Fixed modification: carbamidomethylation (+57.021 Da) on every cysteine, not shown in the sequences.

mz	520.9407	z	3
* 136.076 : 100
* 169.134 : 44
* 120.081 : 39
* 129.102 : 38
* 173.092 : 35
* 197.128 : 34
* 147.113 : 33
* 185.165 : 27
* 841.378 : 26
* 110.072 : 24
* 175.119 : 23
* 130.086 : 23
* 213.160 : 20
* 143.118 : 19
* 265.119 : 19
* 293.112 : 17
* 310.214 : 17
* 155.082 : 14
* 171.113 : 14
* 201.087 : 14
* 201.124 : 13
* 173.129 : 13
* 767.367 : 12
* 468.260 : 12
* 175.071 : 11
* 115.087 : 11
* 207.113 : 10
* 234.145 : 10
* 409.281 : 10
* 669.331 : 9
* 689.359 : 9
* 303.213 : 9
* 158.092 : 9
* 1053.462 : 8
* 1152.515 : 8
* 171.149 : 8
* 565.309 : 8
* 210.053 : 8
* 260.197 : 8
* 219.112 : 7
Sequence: PVIVVNGDSDFDRK
ID confidence: 99%
Lower-ranked matches: none found
PTMs: none | Molecular formula: C68H109N19O23 | Matched intensity: 35% | Cleavages seen: 8 of 13 | Source protein: Thioredoxin domain-containing protein (CELE_Y55F3AR.2, Q9N357) | Location: 2-15 | Observed mass: 1559.800 Da
Matched peaks: 147.113 = y1; 303.213 = y2; 565.309 = y4; 767.367 = y6; 1053.462 = y9; 197.128 = b2; 310.214 = b3; 409.281 = b4; 129.102 = y1-H2O; 130.086 = y1-NH3; 169.134 = a2; 120.081 = immonium F

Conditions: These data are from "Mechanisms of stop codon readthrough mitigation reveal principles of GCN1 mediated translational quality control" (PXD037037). Organisms in this study: Caenorhabditis elegans and Homo sapiens. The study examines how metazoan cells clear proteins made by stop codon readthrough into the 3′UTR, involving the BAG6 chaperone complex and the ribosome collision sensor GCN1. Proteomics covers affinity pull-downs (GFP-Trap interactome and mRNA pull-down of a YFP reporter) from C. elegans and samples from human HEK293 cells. The digest was prepared with trypsin. MS instrument: Q Exactive HF | fragmentation: HCD.